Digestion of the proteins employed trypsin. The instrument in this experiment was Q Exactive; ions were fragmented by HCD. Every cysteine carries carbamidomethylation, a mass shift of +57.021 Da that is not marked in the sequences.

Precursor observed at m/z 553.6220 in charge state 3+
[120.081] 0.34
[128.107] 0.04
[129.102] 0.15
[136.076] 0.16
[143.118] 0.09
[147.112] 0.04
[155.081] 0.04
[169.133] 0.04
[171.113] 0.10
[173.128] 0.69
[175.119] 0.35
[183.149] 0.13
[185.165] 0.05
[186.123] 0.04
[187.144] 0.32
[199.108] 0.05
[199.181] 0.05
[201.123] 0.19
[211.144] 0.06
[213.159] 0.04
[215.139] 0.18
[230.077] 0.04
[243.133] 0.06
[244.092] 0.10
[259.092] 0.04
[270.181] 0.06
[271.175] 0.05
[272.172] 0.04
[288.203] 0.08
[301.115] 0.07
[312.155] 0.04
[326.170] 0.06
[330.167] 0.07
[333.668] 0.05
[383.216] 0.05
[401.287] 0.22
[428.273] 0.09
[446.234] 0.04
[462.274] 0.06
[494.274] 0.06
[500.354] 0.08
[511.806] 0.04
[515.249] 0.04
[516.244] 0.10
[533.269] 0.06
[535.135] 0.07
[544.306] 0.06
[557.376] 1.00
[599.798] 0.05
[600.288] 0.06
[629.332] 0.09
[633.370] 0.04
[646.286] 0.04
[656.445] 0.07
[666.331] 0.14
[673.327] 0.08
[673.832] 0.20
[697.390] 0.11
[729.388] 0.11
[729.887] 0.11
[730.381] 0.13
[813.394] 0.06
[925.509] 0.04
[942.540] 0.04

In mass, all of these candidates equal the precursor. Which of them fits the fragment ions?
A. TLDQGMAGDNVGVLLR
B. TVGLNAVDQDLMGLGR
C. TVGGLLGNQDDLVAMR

The peptide is TLDQGMAGDNVGVLLR (A).

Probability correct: 0.99
Fragment annotation: 175.12 y(1); 187.14 a(2); 215.14 b(2); 244.09 int AGD; 270.18 int GVL; 271.18 y(2)-NH3; 288.20 y(2); 301.12 int DQG; 312.16 b(3)-H2O; 330.17 b(3); 401.29 y(3); 500.35 y(4); 515.25 b(5); 557.38 y(5); 646.29 b(6); 656.45 y(6); 925.51 y(9)-NH3; 942.54 y(9)